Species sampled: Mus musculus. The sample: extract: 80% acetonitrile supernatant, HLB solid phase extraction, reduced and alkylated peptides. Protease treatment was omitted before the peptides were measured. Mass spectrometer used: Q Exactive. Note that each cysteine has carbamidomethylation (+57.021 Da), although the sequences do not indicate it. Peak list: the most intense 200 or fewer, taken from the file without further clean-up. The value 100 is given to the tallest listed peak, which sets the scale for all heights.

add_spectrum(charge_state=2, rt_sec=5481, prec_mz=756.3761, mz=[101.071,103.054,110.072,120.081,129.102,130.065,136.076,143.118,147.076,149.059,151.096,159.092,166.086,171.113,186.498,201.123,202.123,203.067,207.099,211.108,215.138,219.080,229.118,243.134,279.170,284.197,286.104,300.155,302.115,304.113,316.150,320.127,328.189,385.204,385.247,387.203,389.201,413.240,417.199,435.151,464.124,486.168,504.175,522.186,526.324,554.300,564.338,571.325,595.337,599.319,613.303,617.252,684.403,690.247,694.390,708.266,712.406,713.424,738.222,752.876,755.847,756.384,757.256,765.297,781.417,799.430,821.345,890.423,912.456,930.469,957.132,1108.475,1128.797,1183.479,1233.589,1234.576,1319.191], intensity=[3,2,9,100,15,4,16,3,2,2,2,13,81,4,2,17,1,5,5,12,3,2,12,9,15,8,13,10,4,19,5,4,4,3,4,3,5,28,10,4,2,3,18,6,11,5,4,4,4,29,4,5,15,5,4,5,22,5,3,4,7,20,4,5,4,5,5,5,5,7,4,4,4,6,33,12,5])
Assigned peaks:
120.08: imm F
143.12: a2
159.09: imm W
166.09: y1
171.11: b2
201.12: int. DI-CO
203.07: int. SD
215.14: int. LE-CO
219.08: int. SM
229.12: int. DI
243.13: int. LE
279.17: y2
284.20: b3
286.10: int. TSD-H2O
300.16: int. GLE
302.12: int. SMT-H2O
304.11: int. TSD
316.15: int. SDI
320.13: int. SMT
385.25: a4
387.20: int. LWS
413.24: b4
417.20: int. TSDI
526.32: b5
684.40: a6
694.39: b6-H2O
712.41: b6
781.42: b7-H2O
799.43: b7
912.46: b8-H2O
930.47: b8
1233.59: b11
Call: IGLELWSMTSDIF
Estimated probability: 0.99
Mods: none; Formula: C70H106N14O21S; Precursor error: -0.1 ppm; Share of listed intensity explained: 63%; Cleavages seen: 9 of 12; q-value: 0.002; Source protein: Calnexin (Canx, P35564); Position in protein: 423-435